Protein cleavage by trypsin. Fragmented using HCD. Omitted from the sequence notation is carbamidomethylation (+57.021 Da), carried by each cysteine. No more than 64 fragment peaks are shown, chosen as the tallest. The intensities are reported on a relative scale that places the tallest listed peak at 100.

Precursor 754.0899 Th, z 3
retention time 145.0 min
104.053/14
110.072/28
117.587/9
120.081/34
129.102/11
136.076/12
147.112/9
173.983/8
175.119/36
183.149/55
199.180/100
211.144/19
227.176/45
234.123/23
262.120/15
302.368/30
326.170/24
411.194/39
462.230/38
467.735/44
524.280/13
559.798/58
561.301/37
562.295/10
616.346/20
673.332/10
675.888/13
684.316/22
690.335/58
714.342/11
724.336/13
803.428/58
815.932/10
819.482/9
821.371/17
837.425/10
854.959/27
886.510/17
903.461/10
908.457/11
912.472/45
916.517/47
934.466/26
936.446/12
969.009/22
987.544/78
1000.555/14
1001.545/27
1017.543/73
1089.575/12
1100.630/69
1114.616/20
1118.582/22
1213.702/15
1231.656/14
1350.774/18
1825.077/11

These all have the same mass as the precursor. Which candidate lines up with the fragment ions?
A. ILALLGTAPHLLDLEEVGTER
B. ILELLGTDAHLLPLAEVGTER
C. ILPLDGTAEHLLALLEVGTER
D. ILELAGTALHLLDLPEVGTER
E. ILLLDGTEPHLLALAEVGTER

C, which is ILPLDGTAEHLLALLEVGTER.

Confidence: 0.99
Identified fragments: 175.12 = y1; 462.23 = y4; 561.30 = y5; 690.34 = y6; 803.43 = y7; 916.52 = y8; 987.54 = y9; 1100.63 = y10; 1213.70 = y11; 1350.77 = y12; 675.89 = y12^2; 854.96 = y16^2; 912.47 = y17^2; 969.01 = y18^2; 1017.54 = y19^2; 227.18 = b2; 524.28 = b10^2; 673.33 = y6-NH3; 903.46 = y17-H2O^2; 199.18 = a2; 183.15 = LP-CO internal; 211.14 = LP internal; 326.17 = PLD internal; 110.07 = imm H; 562.30 = y5 isotope